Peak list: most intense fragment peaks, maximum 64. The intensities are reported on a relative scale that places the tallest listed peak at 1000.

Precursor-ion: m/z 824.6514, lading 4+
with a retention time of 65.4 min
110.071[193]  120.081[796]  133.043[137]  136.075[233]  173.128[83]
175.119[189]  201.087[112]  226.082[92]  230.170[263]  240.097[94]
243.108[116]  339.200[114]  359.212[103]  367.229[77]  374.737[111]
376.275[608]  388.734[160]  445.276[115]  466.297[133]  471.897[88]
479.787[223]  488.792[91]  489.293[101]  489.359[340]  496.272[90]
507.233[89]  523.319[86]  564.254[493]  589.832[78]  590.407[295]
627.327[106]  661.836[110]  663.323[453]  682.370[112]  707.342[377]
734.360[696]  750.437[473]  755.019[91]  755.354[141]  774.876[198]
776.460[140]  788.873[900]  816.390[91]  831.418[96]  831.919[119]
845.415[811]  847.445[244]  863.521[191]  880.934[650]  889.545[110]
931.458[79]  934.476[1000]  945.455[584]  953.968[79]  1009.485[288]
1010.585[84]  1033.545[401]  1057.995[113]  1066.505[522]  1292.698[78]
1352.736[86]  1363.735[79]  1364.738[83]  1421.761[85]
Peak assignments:
- y_1, 175.119
- y_4, 507.233
- y_5, 564.254
- y_6, 663.323
- y_7, 734.360
- y_8, 847.445
- y_9, 934.476
- y_10, 1033.545
- b_1, 359.212
- b_2, 496.272
- b_8(2+), 627.327
- b_9(2+), 707.342
- b_9(3+), 471.897
- b_10(2+), 788.873
- b_11(2+), 845.415
- b_12(2+), 880.934
- b_13(2+), 945.455
- b_14(2+), 1009.485
- b_15(2+), 1066.505
- b_16(3+), 755.019
- b_15-NH3(2+), 1057.995
- int. AE, 201.087
- int. QN, 243.108
- immonium H, 110.071
- immonium F, 120.081
- immonium C(cam), 133.043
- immonium Y, 136.075
- tag ion, 230.170
- b_16(3+) 13C, 755.354
Proposed peptide: [+229.1629]-EHPDRFIEC[+57.0215]YIAEQNMVSIAVGC[+57.0215]ATR, probability 0.99
PTMs: a TMT 6/10/11-plex tag on the N-terminus, carbamidomethylation on C9 and carbamidomethylation on C23 | Monoisotopic mass: 3294.5787 Da | Cleavages seen: 18 of 25 | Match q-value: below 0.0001 | From protein: Transketolase (Tkt, P40142) | Position in protein: 354-379 | Organism: Mus musculus | Residues whose order the peaks leave open: P3-E8, C23-T25

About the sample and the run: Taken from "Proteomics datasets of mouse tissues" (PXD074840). Species sampled: Mus musculus. Recorded for this sample: strain: C57BL/6N; sex: male and female mixed in TMT set. Digestion was done with trypsin. Measured on Orbitrap Exploris 240 (HCD).